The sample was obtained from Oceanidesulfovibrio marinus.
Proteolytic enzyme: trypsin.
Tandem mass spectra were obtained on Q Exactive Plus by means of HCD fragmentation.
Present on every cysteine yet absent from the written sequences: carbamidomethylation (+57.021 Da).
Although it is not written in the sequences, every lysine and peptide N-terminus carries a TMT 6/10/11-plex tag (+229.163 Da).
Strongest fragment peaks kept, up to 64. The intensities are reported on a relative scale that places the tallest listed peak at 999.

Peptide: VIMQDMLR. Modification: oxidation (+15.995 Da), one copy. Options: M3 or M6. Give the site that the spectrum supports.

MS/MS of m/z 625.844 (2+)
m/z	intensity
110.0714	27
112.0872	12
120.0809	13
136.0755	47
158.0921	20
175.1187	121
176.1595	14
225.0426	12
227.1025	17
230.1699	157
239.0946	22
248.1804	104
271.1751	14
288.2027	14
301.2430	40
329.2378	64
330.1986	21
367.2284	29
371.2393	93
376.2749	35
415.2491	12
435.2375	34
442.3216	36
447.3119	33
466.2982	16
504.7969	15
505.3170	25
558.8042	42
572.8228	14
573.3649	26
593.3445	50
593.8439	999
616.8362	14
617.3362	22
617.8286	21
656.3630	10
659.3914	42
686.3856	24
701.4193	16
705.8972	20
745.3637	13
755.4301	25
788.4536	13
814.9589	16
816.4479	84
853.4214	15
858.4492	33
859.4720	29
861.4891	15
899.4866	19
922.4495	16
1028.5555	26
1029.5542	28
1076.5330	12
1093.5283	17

The modified site is M6, giving VIMQDM[+15.9949]LR. For y3 at 435.2375, b3 at 573.3649 and b5 at 816.4479, M6 gives a match and placement on M3 gives none.

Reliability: 99%
Peak identities: 175.1187 [y1 +R] | 288.2027 [y2 +L] | 435.2375 [y3 +M[+15.9949]] | 922.4495 [y7] | 329.2378 [b1 +V] | 442.3216 [b2 +I] | 573.3649 [b3 +M] | 701.4193 [b4 +Q] | 816.4479 [b5 +D] | 158.0921 [y1-NH3] | 271.1751 [y2-NH3] | 371.2393 [y3-CH4SO] | 745.3637 [y6-CH4SO] | 858.4492 [y7-CH4SO] | 899.4866 [b6-CH4SO] | 301.2430 [a1] | 788.4536 [a5] | 593.8439 [p-CH4SO²⁺] | 616.8362 [p-H2O²⁺] | 112.0872 [immonium R-NH3] | 230.1699 [cleaved tag]